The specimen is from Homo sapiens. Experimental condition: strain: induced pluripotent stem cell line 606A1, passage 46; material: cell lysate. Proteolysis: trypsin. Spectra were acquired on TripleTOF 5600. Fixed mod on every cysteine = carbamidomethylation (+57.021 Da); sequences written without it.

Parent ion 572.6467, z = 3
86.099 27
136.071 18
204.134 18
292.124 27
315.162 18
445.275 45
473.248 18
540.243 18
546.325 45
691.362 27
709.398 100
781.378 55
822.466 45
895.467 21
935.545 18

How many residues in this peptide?
Peptide length = 14 residues.

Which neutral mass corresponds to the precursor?
By the relation M = (m/z − 1.00728) × 3, M is 1714.918 Da.

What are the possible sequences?
YQTFLQLLYTLQGK
How sure: firm, 99%

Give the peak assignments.
- 86.099: Imm-L/I
- 204.134: y2
- 292.124: b2
- 315.162: y3-NH3
- 445.275: y4
- 540.243: b4
- 546.325: y5
- 709.398: y6
- 781.378: b6
- 822.466: y7
- 935.545: y8

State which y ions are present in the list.
y2, y4, y5, y6, y7 and y8.

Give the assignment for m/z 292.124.
For m/z 292.124, the assignment is b2: the first 2 residues (YQ), charge 1+.

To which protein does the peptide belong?
Outer kinetochore KNL1 complex subunit ZWINT (ZWINT, O95229), residues 209 to 222.